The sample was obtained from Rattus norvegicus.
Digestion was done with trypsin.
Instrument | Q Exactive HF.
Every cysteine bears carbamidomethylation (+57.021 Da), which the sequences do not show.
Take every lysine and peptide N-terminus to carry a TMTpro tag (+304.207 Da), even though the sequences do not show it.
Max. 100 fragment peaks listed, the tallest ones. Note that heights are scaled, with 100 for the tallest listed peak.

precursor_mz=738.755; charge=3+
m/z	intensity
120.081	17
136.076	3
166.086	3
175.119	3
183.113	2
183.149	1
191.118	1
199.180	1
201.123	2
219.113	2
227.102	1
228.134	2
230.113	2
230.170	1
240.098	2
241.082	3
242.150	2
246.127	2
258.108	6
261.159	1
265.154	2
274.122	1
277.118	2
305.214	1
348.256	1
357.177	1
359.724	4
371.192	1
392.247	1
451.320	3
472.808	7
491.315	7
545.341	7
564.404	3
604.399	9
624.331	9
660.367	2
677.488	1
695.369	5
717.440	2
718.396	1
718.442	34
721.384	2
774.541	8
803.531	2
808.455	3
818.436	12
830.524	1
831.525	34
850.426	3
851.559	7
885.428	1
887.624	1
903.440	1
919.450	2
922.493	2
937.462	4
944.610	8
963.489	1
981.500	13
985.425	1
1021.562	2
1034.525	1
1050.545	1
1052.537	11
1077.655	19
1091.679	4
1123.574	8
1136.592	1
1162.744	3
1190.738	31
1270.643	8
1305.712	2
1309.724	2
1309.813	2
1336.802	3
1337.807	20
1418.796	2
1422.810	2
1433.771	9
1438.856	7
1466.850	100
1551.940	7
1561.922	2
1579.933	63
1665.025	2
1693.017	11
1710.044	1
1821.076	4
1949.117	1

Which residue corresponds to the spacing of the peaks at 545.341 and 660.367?
Observed difference: 115.026. Matching residue: aspartate (D). Residue mass: 115.027.

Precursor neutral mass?
2213.243 Da, found by subtracting 1.00728 from the m/z and multiplying the difference by 3.

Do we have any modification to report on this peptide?
The answer is no.

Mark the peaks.
y_1 = 175.119, y_5 = 545.341, y_6 = 660.367, y_8 = 818.436, y_9 = 981.500, y_10 = 1052.537, y_11 = 1123.574, y_12 = 1270.643, b_1 = 392.247, b_2 = 491.315, b_3 = 604.399, b_4 = 718.442, b_5 = 831.525, b_6 = 944.610, b_7 = 1091.679, y_9-H2O = 963.489, y_10-H2O = 1034.525, a_5 = 803.531, Imm-F = 120.081, Imm-Y = 136.076, intact tag = 305.214

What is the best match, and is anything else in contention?
SVINLLFAAYTGDVSALR, 99%

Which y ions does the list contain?
y1, y5, y6, y8, y9, y10, y11 and y12.